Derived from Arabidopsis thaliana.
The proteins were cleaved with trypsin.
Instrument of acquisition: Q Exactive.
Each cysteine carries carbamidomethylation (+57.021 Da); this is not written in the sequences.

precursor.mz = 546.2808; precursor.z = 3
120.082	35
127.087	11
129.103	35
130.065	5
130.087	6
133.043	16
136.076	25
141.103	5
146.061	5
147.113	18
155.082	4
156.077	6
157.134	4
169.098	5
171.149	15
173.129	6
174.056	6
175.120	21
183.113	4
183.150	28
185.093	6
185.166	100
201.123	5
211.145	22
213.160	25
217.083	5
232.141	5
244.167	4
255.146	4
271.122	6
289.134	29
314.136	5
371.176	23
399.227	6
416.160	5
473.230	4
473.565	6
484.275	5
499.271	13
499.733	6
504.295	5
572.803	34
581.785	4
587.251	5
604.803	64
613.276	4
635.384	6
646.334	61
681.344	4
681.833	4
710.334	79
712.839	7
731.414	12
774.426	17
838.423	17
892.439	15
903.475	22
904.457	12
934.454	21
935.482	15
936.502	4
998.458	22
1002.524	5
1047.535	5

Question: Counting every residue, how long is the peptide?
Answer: A total of 14 residues.

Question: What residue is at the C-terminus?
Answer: R (arginine).

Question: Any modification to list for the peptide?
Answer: Yes, namely oxidation on M12.

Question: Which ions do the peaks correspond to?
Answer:
175.12 → y1
232.14 → y2
613.28 → y5
710.33 → y6
838.42 → y7
998.46 → y8
499.73 → y8^2+
604.80 → y10^2+
712.84 → y12^2+
213.16 → b2
646.33 → y6-CH4SO
774.43 → y7-CH4SO
934.45 → y8-CH4SO
572.80 → y10-CH4SO^2+
185.17 → a2
314.14 → TDP internal
371.18 → PLC internal
499.27 → PLCK internal
120.08 → immonium F
133.04 → immonium C(cam)

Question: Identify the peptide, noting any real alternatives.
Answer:
- VITDPLCKPFSM(+15.99)GR, 99%

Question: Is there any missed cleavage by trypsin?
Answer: There are none.

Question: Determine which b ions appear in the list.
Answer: b2.

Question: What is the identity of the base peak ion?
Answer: m/z 185.166 represents a2, namely the first 2 residues (VI), charge 1+, minus CO.